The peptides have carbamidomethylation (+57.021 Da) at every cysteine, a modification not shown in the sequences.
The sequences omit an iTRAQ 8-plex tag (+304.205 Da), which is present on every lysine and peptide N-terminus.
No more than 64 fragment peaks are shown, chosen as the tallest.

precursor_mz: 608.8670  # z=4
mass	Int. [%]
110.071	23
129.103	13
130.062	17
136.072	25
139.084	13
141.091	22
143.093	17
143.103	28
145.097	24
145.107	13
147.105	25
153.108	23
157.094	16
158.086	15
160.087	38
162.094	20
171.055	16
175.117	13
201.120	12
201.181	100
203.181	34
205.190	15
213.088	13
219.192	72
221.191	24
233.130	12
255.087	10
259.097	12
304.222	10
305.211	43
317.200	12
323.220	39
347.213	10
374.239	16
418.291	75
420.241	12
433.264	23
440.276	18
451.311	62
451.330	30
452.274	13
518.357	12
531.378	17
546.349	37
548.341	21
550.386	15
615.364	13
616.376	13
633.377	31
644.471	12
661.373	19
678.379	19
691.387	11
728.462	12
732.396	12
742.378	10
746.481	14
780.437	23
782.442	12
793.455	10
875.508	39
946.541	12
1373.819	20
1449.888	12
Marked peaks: 451.311 is y(1), 550.386 is y(2), 1373.819 is y(6), 418.291 is b(1), 546.349 is b(2), 633.377 is b(3), 746.481 is b(4), 875.508 is b(5), 946.541 is b(6), 615.364 is b(3)-H2O, 728.462 is b(4)-H2O, 518.357 is a(2), 305.211 is cleaved tag
Proposed sequence: LQSLEAIEKDFVK
Confidence in the match: 99%
Calculated mass: 2431.4454 Da | Error: -2.7 ppm | Backbone bonds with an ion: 9 of 12 | Source protein: Filamin A-interacting protein 1-like (Filip1l, Q6P6L0) | Residues: 590-602 | Measured neutral mass: 2431.439 Da | Residues the ladder does not order: E8-F11

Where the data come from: The sample comes from Mus musculus. Sample conditions: material: cultured fibroblast cells; time: 24 h treatment; medium: DMEM with 10% fetal bovine serum; mixed in run: normal NIH-3T3 and Ras-transformed NIH-3T3 cells treated with vehicle (DMSO), geldanamycin, PU-H71 or pochoxime A. Protease used: trypsin. The mass spectrometer used for acquisition was TripleTOF 5600.